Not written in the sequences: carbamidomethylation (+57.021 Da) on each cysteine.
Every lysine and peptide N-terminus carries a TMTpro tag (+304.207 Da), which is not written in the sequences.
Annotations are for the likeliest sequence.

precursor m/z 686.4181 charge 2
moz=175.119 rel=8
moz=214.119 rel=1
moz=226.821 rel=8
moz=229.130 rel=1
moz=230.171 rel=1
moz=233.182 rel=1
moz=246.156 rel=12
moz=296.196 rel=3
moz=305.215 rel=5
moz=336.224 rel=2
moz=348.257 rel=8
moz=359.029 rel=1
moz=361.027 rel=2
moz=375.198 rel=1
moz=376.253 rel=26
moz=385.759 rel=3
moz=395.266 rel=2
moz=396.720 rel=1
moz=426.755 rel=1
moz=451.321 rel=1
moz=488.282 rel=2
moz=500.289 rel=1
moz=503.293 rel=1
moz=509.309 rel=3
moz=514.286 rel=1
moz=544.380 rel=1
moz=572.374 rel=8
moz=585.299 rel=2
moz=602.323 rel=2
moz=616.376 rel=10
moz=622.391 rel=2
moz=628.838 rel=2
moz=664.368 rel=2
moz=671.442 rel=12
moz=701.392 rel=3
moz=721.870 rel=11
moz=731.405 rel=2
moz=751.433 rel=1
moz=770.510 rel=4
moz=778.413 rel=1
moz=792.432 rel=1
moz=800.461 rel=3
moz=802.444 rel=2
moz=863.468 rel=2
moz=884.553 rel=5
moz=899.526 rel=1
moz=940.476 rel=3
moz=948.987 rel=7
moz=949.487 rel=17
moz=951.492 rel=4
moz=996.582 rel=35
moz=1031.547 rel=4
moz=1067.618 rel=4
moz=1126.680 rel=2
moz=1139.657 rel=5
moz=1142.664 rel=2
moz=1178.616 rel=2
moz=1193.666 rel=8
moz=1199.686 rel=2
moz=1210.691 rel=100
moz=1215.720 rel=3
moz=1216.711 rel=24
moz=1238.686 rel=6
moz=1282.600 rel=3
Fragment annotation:
m/z 175.12: y(1)
m/z 229.13: y(2)-17
m/z 246.16: y(2)
m/z 296.20: PVV internal
m/z 305.22: intact tag
m/z 348.26: a(1)
m/z 375.20: y(3)
m/z 376.25: b(1)
m/z 395.27: PVVV internal
m/z 488.28: y(4)
m/z 509.31: PVVVN internal
m/z 544.38: a(3)
m/z 572.37: b(3)
m/z 585.30: y(5)-17
m/z 602.32: y(5)
m/z 622.39: PVVVNI internal
m/z 671.44: b(4)
m/z 701.39: y(6)
m/z 770.51: b(5)
m/z 800.46: y(7)
m/z 884.55: b(6)
m/z 899.53: y(8)
m/z 996.58: y(9)
m/z 1126.68: b(8)
Potential peptides:
* APVVVNIEAR [99%]
Chemical formula: C55[13C]7H107N15[15N]2O17
Theoretical neutral mass: 1370.8206 Da
Bonds covered: 9 of 9
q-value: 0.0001
Source protein: Flagellar assembly factor FliW (fliW, Q6MQD1)
Protein positions: 111-120
Neutral mass: 1370.822 Da
Order taken from the database: none
Probable second peptide in the scan: GRYQAFTQADLTNLR (3+, m/z 686.71): y(4) 503.29, y(5) 616.38, y(6) 731.41, y(7) 802.44, y(9) 1031.55, y(10) 1178.62

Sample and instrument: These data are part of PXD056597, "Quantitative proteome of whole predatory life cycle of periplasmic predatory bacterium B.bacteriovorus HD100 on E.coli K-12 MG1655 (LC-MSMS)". organism=Bdellovibrio bacteriovorus HD100. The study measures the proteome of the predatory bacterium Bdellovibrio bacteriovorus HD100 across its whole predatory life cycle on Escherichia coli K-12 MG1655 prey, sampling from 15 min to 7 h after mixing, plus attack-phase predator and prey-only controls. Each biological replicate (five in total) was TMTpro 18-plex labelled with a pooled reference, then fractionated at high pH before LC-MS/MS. Sample details: strain: HD100 and K-12 MG1655; material: cell pellet; genotype: wild type; medium: Ca/HEPES buffer. Cleaved with trypsin. Recorded on Orbitrap Fusion Lumos.